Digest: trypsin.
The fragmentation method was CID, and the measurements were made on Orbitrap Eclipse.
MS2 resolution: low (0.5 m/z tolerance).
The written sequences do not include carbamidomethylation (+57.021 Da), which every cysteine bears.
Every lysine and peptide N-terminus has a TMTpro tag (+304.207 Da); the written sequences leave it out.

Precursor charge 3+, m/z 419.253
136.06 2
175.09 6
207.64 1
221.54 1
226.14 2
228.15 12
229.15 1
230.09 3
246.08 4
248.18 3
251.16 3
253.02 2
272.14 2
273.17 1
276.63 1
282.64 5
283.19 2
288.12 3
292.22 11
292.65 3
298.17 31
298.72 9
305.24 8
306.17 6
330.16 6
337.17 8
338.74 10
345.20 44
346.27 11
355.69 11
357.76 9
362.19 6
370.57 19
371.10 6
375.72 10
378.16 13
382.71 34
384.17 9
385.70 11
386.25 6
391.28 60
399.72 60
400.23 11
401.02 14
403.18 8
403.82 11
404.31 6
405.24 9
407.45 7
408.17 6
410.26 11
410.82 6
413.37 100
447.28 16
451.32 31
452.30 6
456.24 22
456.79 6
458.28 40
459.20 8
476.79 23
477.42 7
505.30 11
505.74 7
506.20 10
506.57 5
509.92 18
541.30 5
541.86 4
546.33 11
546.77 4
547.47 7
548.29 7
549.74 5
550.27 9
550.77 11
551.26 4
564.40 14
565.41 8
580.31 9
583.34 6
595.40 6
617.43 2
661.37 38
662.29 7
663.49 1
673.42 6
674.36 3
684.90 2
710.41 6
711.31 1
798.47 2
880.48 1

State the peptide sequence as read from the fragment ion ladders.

With m/z 419.253 and charge 3+, the precursor has a neutral mass of 1254.737 Da.

y series, read from the C-terminus, beginning at water plus a proton (19.018):
y1 175.09: +156.07 = R
y2 246.08: +70.99 = A
y3 345.20: +99.12 = V
y4 458.28: +113.08 = L/I
y5 595.40: +137.12 = H
y6 710.41: +115.01 = D
y8 880.48: +170.07 = a gap (could be A + V, or G + L/I, in either order)
Gap from the last y ion to MH+: 375.26 = A with the terminal +304.21

b ladder from the N-terminus, baseline proton = 1.007:
b2 447.28: +446.27 = maybe A + A, after taking off the terminal +304.21
b3 546.33: +99.05 = V
b4 661.37: +115.04 = D
b5 798.47: +137.10 = H

Joining the ladders at b 447.28 and y 880.48: 71.01 = A

Calculated mass 1254.737 Da; matched peptide AAVDHLVAR. The mass differences alone cannot distinguish L from I.

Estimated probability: 0.99
Annotated peaks:
175.09 y1
246.08 y2
345.20 y3
458.28 y4
595.40 y5
298.17 y5^2
710.41 y6
355.69 y6^2
405.24 y7^2
880.48 y8
447.28 b2
546.33 b3
661.37 b4
798.47 b5
399.72 b5^2
456.24 b6^2
505.74 b7^2
541.30 b8^2
228.15 y2-H2O
413.37 precursor-H2O^3
459.20 y4 M+1
662.29 b4 M+1
711.31 y6 M+1